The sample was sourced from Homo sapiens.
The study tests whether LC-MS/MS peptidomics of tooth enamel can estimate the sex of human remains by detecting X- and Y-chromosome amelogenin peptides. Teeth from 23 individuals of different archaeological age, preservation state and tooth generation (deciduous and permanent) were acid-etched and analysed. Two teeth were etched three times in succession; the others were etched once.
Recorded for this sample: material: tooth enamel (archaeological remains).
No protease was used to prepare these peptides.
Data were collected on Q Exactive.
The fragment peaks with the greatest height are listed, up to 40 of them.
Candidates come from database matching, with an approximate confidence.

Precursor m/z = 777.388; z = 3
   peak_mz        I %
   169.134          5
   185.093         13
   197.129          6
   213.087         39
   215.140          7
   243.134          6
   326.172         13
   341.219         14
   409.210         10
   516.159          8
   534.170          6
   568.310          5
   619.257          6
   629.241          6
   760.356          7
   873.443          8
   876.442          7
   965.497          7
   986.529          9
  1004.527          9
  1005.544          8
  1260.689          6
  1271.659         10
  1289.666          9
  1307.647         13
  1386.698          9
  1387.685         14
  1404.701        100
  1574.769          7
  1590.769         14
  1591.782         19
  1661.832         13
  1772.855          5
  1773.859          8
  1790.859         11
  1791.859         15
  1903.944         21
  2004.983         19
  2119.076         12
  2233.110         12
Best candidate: PDLTLEAWPSTDKTKREEVD
Match probability: 0.99
Mods: none
Elemental formula: C101H160N26O37
Calculated monoisotopic mass: 2329.1438 Da
Matched intensity: 72%
Cleavages seen: 9 of 19
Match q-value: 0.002
Source protein: Amelogenin, X isoform (AMELX, Q99217)
Residues: 172-191
Fragment annotation: 1404.701: y12; 213.087: b2; 1903.944: y16; 2004.983: y17; 1591.782: y13 13C; 1791.859: y15 13C; 1590.769: y13; 1387.685: y12-NH3; 185.093: a2; 326.172: b3; 1307.647: y11; 2233.110: y19; 1790.859: y15; 409.210: b4-H2O; 986.529: y8-H2O; 1386.698: y12-H2O; 1773.859: y15-H2O 13C; 876.442: y7; 215.140: LT internal; 197.129: LT-H2O internal; 243.134: LE internal; 1772.855: y15-H2O